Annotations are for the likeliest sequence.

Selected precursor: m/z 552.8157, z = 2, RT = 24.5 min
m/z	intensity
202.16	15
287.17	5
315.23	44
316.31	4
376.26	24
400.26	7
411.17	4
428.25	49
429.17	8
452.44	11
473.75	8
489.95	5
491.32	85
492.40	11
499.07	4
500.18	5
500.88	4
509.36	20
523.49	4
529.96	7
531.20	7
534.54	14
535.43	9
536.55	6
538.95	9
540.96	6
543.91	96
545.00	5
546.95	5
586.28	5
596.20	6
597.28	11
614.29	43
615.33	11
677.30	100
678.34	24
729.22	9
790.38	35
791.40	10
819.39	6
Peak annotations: 376.26 (y1 +K[+229.1629]); 491.32 (y2 +D); 677.30 (y3 +W); 790.38 (y4 +L); 452.44 (y5++ +I); 509.36 (y6++ +N); 202.16 (b2 +SN); 315.23 (b3 +I); 428.25 (b4 +L); 614.29 (b5 +W); 729.22 (b6 +D); 411.17 (b4-NH3); 596.20 (b5-H2O); 597.28 (b5-NH3); 287.17 (a3); 400.26 (a4); 586.28 (a5); 543.91 (precursor-H2O++); 429.17 (b4 isotope); 492.40 (y2 isotope); 615.33 (b5 isotope); 678.34 (y3 isotope); 791.40 (y4 isotope)
Best hit: SNILWDK[+229.1629] [99%]
Calculated mass: 1103.6178 Da
Share of listed intensity explained: 85%
Backbone bonds with an ion: 6 of 6
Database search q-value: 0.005
Protein's organism: Homo sapiens
Neutral mass: 1103.617 Da

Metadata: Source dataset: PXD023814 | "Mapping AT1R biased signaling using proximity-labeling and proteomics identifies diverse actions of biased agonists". Sample: Homo sapiens. Experimental condition: material: cells (streptavidin-enriched proximity-labeled proteins); genotype: doxycycline-inducible AT1R-APEX overexpression; extract: biotin-streptavidin enrichment; method: TMT multiplexed labeling, Orbitrap. The enzyme used for digestion was trypsin. The spectra were recorded with CID fragmentation. MS2 resolution: low (0.5 m/z tolerance).